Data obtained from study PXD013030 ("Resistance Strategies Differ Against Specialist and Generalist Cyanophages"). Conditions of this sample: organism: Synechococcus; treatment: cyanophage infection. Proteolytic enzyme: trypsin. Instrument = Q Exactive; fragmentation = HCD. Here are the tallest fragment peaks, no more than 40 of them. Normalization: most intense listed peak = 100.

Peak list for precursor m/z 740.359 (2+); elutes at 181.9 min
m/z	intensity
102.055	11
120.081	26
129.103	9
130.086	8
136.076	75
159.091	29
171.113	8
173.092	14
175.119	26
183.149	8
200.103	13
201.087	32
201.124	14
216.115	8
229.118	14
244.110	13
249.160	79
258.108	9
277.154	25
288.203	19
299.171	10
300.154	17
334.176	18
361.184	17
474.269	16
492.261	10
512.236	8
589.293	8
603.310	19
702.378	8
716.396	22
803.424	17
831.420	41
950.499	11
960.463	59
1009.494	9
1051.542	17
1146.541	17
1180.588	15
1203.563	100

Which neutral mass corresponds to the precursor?
1478.703 Da, i.e. (m/z − 1.00728) × 2.

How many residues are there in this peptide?
Length: 12 residues.

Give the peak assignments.
ion	m/z
y1 +R	175.119
y3 +GE	361.184
y4 +L	474.269
y5 +E	603.310
y6 +L	716.396
y7 +D	831.420
y8 +E	960.463
y9 +W	1146.541
y10 +G	1203.563
b2 +LY	277.154
b3 +G	334.176
a2	249.160
internal-LG	171.113
internal-DL-CO	201.124
internal-GW-CO	216.115
internal-DL	229.118
internal-GW	244.110
internal-ELG	300.154
imm E	102.055
imm Y	136.076
imm W	159.091

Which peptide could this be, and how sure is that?
* LYGWEDLELGER (99%)

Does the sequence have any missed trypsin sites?
No, none.

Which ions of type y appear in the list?
y1, y3, y4, y5, y6, y7, y8, y9 and y10.